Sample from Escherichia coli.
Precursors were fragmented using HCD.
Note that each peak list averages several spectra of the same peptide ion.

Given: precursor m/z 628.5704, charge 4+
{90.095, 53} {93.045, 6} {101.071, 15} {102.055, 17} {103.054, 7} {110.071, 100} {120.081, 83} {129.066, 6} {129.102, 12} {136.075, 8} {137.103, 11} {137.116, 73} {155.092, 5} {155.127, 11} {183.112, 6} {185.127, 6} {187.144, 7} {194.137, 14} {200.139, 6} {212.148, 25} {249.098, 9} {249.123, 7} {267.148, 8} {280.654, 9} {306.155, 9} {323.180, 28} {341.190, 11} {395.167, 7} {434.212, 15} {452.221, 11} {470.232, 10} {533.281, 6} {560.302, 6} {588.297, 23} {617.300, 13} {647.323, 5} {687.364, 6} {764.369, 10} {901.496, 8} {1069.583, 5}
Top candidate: GK(+8)EQHVTIPAHQVNAEFFEEGK(+8), 0.99
Chemical formula: C99[13C]12H167N27[15N]4O35; Matched intensity: 76%; Organism: Escherichia coli; Order taken from the database: G1-K2, Q4-H5, T7-I8, P9-A10, H11-E16
Matched peaks:
- imm. H, 110.071
- imm. F, 120.081
- y1-H2O, 137.116
- b3, 323.180
- y2, 212.148
- b5, 588.297
- imm. E, 102.055
- imm. Q, 101.071
- b4-NH3, 434.212
- b2, 194.137
- y5, 617.300
- y1, 155.127
- y3, 341.190
- y4-H2O, 452.221
- y4, 470.232
- y6, 764.369
- b3-NH3, 306.155
- b8, 901.496
- int. EQH, 395.167
- b6, 687.364
- a5, 560.302
- int. PAHQV, 533.281
- b10, 1069.583
- int. PAHQVN, 647.323